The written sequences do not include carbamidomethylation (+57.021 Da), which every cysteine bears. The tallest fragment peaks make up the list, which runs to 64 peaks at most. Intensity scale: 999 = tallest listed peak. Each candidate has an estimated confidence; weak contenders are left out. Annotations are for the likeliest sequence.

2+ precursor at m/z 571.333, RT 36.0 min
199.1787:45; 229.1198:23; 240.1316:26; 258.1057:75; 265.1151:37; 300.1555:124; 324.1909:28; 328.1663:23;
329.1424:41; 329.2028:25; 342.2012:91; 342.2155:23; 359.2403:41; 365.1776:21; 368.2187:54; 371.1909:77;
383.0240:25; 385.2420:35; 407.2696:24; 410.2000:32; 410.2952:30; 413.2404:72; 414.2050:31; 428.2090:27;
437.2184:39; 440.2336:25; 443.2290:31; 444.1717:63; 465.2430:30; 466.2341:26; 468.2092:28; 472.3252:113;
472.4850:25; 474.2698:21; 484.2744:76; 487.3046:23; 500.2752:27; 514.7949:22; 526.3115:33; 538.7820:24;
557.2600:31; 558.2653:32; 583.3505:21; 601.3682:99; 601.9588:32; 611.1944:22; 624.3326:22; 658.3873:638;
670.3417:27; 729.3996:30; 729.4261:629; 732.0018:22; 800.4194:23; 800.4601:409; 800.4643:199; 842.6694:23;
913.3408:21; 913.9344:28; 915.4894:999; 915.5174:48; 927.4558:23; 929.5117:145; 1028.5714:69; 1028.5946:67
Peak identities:
359.2403 → y3 +IAR
472.3252 → y4 +I
601.3682 → y5 +E
658.3873 → y6 +G
729.4261 → y7 +A
800.4643 → y8 +A
915.4894 → y9 +D
1028.5714 → y10 +L
514.7949 → y10^2
342.2012 → b3 +LLD
413.2404 → b4 +A
484.2744 → b5 +A
670.3417 → b7 +GE
342.2155 → y3-NH3
324.1909 → b3-H2O
199.1787 → a2
385.2420 → a4
229.1198 → internal-LD
300.1555 → internal-LDA
371.1909 → internal-LDAA
Candidate: LLDAAGEIIAR [almost certain]
Chemical formula: C50H88N14O16 | Calculated monoisotopic mass: 1140.6503 Da | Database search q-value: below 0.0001 | Protein match: tRNA 5-methylaminomethyl-2-thiouridine biosynthesis bifunctional protein MnmC (mnmC, Q9AA58)

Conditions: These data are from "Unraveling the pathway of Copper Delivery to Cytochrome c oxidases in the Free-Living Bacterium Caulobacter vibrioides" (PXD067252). Taxonomy: Caulobacter vibrioides NA1000. Experimental condition: strain: NA1000; material: whole cells. The sample was digested using trypsin. MS instrument: timsTOF Pro.